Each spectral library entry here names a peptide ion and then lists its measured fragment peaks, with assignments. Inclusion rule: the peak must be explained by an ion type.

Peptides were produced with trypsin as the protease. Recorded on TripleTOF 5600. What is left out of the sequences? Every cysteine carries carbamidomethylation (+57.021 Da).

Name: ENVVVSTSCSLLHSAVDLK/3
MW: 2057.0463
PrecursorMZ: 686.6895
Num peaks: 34
110.072 6 imm H
130.086 9 y1-NH3
226.081 31 b2-H2O
227.066 10 b2-NH3
229.139 9 y4-NH3^2+
244.094 72 b2
251.154 6 LH internal
260.198 32 y2
315.167 6 a3
325.150 62 b3-H2O
343.164 48 b3
375.225 8 y3
424.219 39 b4-H2O
425.210 7 b4-NH3
442.229 23 b4
523.289 31 b5-H2O
541.300 8 b5
545.323 9 y5
632.363 24 y6
665.345 11 y12^2+
680.691 11 prec-H2O^3+
681.018 32 prec-NH3^3+
750.383 8 y14-H2O^2+
759.387 100 y14^2+
769.422 33 y7
882.509 18 y8
995.584 8 y9
1082.609 14 y10
1329.694 9 y12
1430.731 8 y13
1598.818 6 y15-H2O
1616.839 87 y15
1715.907 45 y16
2058.054 41 prec
ID confidence: 99%